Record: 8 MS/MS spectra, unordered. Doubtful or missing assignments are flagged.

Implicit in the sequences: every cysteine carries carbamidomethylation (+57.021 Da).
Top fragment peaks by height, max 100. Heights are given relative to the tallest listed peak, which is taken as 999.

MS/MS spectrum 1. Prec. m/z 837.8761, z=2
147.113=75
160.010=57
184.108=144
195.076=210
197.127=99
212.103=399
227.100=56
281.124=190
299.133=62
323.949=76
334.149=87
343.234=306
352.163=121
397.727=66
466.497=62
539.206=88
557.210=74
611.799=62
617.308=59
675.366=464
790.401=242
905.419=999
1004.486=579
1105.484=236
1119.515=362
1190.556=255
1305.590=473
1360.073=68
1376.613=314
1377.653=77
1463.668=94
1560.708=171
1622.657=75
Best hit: NPSADADVN[Deamidated]DTGSSPVK
Match probability: 0.99
Other contenders: n/a
Ion assignments: y1 at 147.113 | a2 at 184.108 | b2-NH3 at 195.076 | internal-PV at 197.127 | b2 at 212.103 | b3-H2O at 281.124 | b3 at 299.133 | y3 at 343.234 | b4-H2O at 352.163 | b6-NH3 at 539.206 | y7 at 675.366 | y8 at 790.401 | y9 at 905.419 | y10 at 1004.486 | y11 at 1119.515 | y12 at 1190.556 | y13 at 1305.590 | y14 at 1376.613 | y15 at 1463.668 | y16 at 1560.708

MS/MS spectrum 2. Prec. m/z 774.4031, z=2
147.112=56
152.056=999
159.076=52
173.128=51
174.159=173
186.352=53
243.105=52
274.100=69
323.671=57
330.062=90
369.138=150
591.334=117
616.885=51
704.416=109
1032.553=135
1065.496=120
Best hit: ADSLQNDVLTLTEK selected as M+1
Match probability: 0.90
Other contenders: n/a
Ion assignments: y1 at 147.112 | a2 at 159.076 | b3 at 274.100 | y5 at 591.334 | y6 at 704.416 | y9 at 1032.553

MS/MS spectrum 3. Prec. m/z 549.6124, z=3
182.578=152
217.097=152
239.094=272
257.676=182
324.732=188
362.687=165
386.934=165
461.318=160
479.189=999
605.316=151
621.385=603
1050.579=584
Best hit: FDTTMPANFPHIVR selected as M+1
Match probability: 0.60
Other contenders: n/a
Ion assignments: y5 at 621.385 | y9 at 1050.579

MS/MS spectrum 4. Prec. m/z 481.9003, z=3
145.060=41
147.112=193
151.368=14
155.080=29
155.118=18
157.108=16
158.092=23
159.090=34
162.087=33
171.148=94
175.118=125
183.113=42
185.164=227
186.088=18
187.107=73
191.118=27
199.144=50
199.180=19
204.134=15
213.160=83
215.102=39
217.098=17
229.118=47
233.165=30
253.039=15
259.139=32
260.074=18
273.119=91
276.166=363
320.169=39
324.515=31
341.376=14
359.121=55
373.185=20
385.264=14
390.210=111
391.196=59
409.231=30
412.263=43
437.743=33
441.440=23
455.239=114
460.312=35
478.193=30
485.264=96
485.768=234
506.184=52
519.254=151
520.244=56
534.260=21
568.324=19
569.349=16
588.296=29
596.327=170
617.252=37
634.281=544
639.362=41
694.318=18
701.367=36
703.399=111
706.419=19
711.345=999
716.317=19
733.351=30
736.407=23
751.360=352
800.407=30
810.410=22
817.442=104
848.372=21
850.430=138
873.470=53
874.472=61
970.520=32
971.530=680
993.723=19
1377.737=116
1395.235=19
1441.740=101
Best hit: RYYIDVNEN[Deamidated]TR
Match probability: 0.60
Other contenders: RYYIDVN[Deamidated]ENTR, 0.40
Positional isomers that this scan does not fully resolve.
Ion assignments (best match): y1-H2O at 157.108 | y1-NH3 at 158.092 | y1 at 175.118 | y2-NH3 at 259.139 | y2 at 276.166 | b2 at 320.169 | internal-NEN[Deamidated] at 359.121 | y3-H2O at 373.185 | y3 at 391.196 | a3 at 455.239 | y4 at 520.244 | a4 at 568.324 | b4 at 596.327 | y5-NH3 at 617.252 | y5 at 634.281 | b5-NH3 at 694.318 | b5 at 711.345 | y6-NH3 at 716.317 | y6 at 733.351 | b6 at 810.410 | y7 at 848.372

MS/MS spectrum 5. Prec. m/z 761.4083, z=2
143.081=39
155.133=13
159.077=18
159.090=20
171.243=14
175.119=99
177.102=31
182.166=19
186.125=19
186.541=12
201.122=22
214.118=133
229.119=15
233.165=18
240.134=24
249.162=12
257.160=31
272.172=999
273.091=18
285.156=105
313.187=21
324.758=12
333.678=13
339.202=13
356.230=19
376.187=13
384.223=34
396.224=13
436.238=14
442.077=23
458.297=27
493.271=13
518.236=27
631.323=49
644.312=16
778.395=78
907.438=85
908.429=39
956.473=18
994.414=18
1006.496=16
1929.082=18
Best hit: not identified

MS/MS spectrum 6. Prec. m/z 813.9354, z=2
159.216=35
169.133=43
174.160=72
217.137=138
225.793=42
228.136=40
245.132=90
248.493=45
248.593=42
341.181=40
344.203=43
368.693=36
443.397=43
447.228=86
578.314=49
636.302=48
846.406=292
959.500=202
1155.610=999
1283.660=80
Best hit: MLVGAPVIGLNDSGGAR
Match probability: 0.90
Other contenders: n/a
Ion assignments: a2 at 217.137 | internal-LN at 228.136 | b2 at 245.132 | b3 at 344.203 | y5 at 447.228 | y12(2+) at 578.314 | y9 at 846.406 | y10 at 959.500 | y12 at 1155.610 | y14 at 1283.660

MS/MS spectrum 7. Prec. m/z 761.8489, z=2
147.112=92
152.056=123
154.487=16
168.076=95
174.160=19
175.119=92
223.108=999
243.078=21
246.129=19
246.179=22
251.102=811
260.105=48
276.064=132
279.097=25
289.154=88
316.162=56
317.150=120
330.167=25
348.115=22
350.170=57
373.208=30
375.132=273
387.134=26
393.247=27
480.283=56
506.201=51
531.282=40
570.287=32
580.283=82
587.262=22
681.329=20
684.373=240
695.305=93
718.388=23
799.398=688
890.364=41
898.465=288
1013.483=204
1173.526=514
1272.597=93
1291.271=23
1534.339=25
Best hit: SYVCDVN[Deamidated]GFSFVK
Match probability: 0.99
Other contenders: n/a
Ion assignments: y1 at 147.112 | a2 at 223.108 | y2 at 246.179 | b2 at 251.102 | internal-VC at 260.105 | internal-CD at 276.064 | b3 at 350.170 | internal-VCD at 375.132 | y3 at 393.247 | y4 at 480.283 | y10(2+) at 587.262 | y6 at 684.373 | y7 at 799.398 | y8 at 898.465 | y9 at 1013.483 | y10 at 1173.526 | y11 at 1272.597

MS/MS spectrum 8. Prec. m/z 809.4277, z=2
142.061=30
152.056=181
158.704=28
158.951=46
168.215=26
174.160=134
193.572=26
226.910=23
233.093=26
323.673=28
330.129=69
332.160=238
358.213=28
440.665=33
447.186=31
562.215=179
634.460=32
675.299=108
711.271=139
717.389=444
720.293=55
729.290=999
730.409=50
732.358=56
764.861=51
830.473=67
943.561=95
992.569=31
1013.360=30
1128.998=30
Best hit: [Formyl]-GFVDDIIIPSETRK
Match probability: 0.90
Other contenders: n/a
Ion assignments: b2 at 233.093 | internal-VDD at 330.129 | b3 at 332.160 | b4 at 447.186 | b5 at 562.215 | b6 at 675.299 | y6 at 717.389 | y7 at 830.473 | y8 at 943.561

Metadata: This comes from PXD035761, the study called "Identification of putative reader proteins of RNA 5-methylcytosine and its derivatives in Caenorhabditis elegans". The sample derives from Caenorhabditis elegans. The digestion used trypsin. Measured on Q Exactive. Processing: isotope clusters collapsed and converted to charge 1; other peaks left as measured.